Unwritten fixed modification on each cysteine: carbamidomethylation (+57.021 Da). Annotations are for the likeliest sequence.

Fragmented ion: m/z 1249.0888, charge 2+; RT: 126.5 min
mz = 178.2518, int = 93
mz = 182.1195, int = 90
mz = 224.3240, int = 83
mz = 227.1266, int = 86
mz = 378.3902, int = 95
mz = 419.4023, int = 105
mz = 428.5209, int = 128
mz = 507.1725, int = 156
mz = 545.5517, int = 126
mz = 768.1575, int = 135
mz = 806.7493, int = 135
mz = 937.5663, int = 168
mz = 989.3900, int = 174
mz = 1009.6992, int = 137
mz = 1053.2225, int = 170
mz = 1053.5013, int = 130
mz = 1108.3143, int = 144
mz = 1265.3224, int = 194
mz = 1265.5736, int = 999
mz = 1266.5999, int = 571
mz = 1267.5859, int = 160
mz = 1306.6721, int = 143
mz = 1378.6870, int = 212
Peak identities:
507.1725 → b4
989.3900 → b9-17
1053.5013 → y9
1265.5736 → y11
1378.6870 → y12
Shortlist: {"DDEFLSNGQLLPDNFIAACTEK": 0.60, "none of these": 0.40}
Measured neutral mass: 2496.163 Da

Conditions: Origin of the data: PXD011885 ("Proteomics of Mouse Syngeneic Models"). Material from Mus musculus was analysed. Conditions of this sample: strain: LLCsr; tumor type: lung cancer; extract: membrane-enriched fraction. The peptides come from proteins digested with trypsin. How were the spectra acquired? On Q Exactive, using HCD.